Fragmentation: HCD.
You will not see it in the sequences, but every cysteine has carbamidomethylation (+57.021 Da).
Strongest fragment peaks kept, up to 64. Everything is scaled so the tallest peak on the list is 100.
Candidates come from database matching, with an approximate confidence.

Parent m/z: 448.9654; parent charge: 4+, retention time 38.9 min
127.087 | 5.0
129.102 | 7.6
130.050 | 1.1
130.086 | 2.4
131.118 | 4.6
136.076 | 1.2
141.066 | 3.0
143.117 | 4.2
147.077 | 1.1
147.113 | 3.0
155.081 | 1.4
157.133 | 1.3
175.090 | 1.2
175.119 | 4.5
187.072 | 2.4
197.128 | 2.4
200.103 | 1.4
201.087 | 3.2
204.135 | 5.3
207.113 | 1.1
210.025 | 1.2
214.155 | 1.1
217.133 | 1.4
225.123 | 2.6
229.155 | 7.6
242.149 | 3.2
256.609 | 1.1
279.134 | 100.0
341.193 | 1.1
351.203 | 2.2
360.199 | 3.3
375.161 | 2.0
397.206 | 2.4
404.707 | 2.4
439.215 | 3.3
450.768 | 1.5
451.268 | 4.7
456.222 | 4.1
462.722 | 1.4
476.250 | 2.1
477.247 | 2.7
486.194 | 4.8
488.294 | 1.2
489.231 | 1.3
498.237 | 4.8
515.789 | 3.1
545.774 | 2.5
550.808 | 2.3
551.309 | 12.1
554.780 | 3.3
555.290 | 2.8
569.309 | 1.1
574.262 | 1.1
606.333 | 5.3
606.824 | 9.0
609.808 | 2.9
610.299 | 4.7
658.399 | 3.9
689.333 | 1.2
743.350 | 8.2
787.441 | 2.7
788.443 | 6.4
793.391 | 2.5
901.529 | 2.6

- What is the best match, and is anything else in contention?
  ADGNQAQLAMSHLN(deam)GHK
How sure: 99%
Other candidates: nothing close

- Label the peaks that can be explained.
    147.113 y1
  341.193 y3
  456.222 y4
  569.309 y5
  793.391 y7
  397.206 y7(2+)
  462.722 y8(2+)
  498.237 y9(2+)
  554.780 y10(2+)
  187.072 b2
  486.194 b5
  129.102 y1-H2O
  130.086 y1-NH3
  689.333 y6-NH3
  489.231 y9-H2O(2+)
  545.774 y10-H2O(2+)
  609.808 y11-H2O(2+)
  610.299 y11-NH3(2+)